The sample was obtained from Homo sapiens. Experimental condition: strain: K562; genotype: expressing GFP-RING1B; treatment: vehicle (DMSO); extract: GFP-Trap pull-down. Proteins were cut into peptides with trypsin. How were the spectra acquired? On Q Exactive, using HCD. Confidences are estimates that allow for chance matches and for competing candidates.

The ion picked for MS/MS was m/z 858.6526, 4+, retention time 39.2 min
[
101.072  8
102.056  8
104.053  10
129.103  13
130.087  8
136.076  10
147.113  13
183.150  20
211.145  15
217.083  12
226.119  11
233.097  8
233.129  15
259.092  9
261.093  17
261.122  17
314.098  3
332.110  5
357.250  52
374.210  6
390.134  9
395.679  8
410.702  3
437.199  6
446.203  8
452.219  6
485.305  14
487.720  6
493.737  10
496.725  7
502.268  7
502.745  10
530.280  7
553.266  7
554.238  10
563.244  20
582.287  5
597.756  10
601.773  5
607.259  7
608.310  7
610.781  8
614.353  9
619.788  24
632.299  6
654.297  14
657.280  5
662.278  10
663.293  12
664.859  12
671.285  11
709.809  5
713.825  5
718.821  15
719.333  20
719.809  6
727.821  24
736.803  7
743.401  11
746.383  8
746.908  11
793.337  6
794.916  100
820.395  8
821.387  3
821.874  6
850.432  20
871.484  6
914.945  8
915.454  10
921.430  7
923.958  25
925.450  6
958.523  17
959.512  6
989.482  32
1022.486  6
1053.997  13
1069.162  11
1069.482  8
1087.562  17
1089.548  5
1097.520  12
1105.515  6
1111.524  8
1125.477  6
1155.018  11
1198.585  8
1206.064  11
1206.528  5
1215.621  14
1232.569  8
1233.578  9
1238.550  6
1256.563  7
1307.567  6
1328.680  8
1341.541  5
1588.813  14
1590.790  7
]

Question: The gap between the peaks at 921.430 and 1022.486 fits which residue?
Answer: Here the gap is 101.056, a match for threonine (T) with its residue mass of 101.048.

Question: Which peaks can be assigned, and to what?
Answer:
ion	m/z
y1	147.113
y3	357.250
y5	485.305
y6	614.353
y7	743.401
y8	871.484
y9	958.523
y10	1087.562
y11	1215.621
y11^2+	608.310
y12	1328.680
y12^2+	664.859
y13^2+	746.383
y14	1588.813
y14^2+	794.916
y14^3+	530.280
y16^2+	923.958
y17^2+	989.482
y18^2+	1053.997
y19^2+	1097.520
y20^2+	1155.018
b2	211.145
b5	582.287
b6	719.333
b7	820.395
b7^2+	410.702
b8	921.430
b9	1022.486
b11	1238.550
b11^2+	619.788
b12^2+	663.293
b13^2+	727.821
b14^2+	793.337
y1-H2O	129.103
y1-NH3	130.087
y11-NH3	1198.585
y15-H2O^2+	850.432
y16-H2O^2+	914.945
y16-NH3^2+	915.454
b8-H2O^2+	452.219
b9-H2O^2+	502.745
b10-H2O	1105.515
b10-H2O^2+	553.266
b11-H2O^2+	610.781
b12-H2O	1307.567
b12-H2O^2+	654.297
b13-H2O^2+	718.821
a2	183.150
int. TD	217.083
int. PQ	226.119
int. PY-CO	233.129
int. EE	259.092
int. PY	261.122
int. DSE-H2O	314.098
int. DSE	332.110
int. PYL	374.210
int. EME	390.134
int. PYLQ	502.268
Q immonium	101.072
E immonium	102.056
M immonium	104.053
Y immonium	136.076

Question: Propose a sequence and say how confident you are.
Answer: LPQQDHTTTTDSEMEEPYLQESKEEGAPLK [0.99]

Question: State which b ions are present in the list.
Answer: b2, b5, b6, b7, b8, b9, b11, b12, b13 and b14.

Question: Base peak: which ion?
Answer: It is y14^2+ at m/z 794.916: the last 14 residues (PYLQESKEEGAPLK), charge 2+.

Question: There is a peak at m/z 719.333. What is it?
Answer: The peak at m/z 719.333 belongs to b6, i.e. the first 6 residues (LPQQDH), charge 1+.

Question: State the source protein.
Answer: Polyhomeotic-like protein 2 (PHC2, Q8IXK0), residues 610 to 639.